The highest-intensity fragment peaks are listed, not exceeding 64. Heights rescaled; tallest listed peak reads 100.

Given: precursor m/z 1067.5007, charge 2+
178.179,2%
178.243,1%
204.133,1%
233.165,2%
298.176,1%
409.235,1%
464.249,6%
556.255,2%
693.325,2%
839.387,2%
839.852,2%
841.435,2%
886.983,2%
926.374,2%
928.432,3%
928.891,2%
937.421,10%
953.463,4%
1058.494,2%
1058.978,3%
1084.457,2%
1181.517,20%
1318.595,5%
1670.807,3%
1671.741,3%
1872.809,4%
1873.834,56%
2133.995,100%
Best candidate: FLPVTEEHPTGNC(+57.02)TSPYGK (prob. 0.90)
Elemental formula: C94H140N24O31S
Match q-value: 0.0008
From protein: UDP-glucose 4-epimerase (Gale, Q9W0P5)
Protein positions: 142-160
Taxon: Drosophila melanogaster
Assigned peaks: y2 +GK 204.13, y4 +PY 464.25, y10 1084.46, y11 +P 1181.52, y12 +H 1318.60, y17 1873.83, y17(2+) 937.42, b8 953.46, y17-H2O(2+) 928.43, y17-NH3(2+) 928.89, a2 233.17, parent-H2O(2+) 1058.49, parent-NH3(2+) 1058.98, int(PVT) 298.18, int(PVTEE) 556.26

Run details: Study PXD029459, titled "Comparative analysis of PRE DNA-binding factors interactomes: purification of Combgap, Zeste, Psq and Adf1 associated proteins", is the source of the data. Sample: Drosophila melanogaster. S2 nuclear extract immunoprecipitated with antibody-coupled protein A Sepharose, SDS elution, TCA precipitation, SDC reduction/alkylation, trypsin digestion, SDB-RPS StageTip cleanup; nanoLC C18 reverse phase, Orbitrap Fusion Lumos, DDA with HCD. Recorded for this sample: strain: S2 cells; material: nuclear extract; extract: immunoprecipitation eluate. Enzymatic digestion was performed using trypsin. For these measurements the instrument was Orbitrap Fusion Lumos.